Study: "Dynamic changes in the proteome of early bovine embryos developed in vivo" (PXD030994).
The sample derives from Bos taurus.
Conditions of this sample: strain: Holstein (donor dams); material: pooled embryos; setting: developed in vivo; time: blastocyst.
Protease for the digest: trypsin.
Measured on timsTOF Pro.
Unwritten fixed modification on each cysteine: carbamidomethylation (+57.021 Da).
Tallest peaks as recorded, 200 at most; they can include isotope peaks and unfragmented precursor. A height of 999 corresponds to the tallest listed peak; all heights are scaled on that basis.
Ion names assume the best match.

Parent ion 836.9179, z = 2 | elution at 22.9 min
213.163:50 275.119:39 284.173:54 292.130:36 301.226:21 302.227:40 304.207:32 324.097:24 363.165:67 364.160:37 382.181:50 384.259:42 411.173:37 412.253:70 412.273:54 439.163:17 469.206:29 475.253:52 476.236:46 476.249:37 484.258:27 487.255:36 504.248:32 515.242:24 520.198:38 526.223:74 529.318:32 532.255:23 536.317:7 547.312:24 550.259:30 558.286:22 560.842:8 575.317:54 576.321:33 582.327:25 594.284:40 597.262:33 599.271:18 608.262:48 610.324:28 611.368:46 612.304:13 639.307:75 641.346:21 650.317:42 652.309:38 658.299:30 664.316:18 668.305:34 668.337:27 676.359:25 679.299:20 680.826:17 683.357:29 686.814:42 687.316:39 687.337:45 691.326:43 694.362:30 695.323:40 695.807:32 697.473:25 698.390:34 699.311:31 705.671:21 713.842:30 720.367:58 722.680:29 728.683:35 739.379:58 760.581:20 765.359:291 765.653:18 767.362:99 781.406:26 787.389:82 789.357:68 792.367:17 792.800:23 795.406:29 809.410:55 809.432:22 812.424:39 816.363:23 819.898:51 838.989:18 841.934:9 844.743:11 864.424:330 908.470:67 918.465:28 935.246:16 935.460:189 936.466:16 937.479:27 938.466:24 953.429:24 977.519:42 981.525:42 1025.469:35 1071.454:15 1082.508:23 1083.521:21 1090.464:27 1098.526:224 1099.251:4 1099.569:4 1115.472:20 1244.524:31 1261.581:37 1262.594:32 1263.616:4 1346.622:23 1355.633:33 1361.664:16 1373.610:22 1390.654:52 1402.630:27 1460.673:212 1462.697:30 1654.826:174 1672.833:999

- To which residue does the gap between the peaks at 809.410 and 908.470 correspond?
  A gap of 99.060 fits valine (V), residue mass 99.068.

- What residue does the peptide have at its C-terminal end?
  K (lysine).

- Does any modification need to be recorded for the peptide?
  None.

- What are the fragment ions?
  m/z 284.173: y2 +HK
m/z 550.259: y4 +EH
m/z 664.316: y5 +N
m/z 765.359: y6 +T
m/z 864.424: y7 +V
m/z 935.460: y8 +A
m/z 1098.526: y9 +Y
m/z 1261.581: y10 +Y
m/z 695.323: y11 2+ +Q
m/z 1460.673: y12 +A
m/z 787.389: y13 2+ +L
m/z 213.163: b2 +VL
m/z 412.253: b4 +AQ
m/z 575.317: b5 +Y
m/z 809.410: b7 +YA
m/z 908.470: b8 +V
m/z 532.255: y4-H2O
m/z 686.814: y11-NH3 2+
m/z 558.286: b5-NH3
m/z 720.367: b6-H2O
m/z 384.259: a4
m/z 1672.833: precursor
m/z 363.165: int. AQY
m/z 476.249: int. LAQY
m/z 526.223: int. AQYY
m/z 576.321: b5 13C
m/z 687.316: y11-NH3 2+ 13C
m/z 936.466: y8 13C
m/z 1262.594: y10 13C

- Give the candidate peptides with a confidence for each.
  {"VLAQYYAVTNEHHK": "99%"}

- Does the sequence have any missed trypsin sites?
  No, none.

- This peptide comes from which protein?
  Cell growth-regulating nucleolar protein (LYAR, A0AAA9RX06), residues 339 to 352.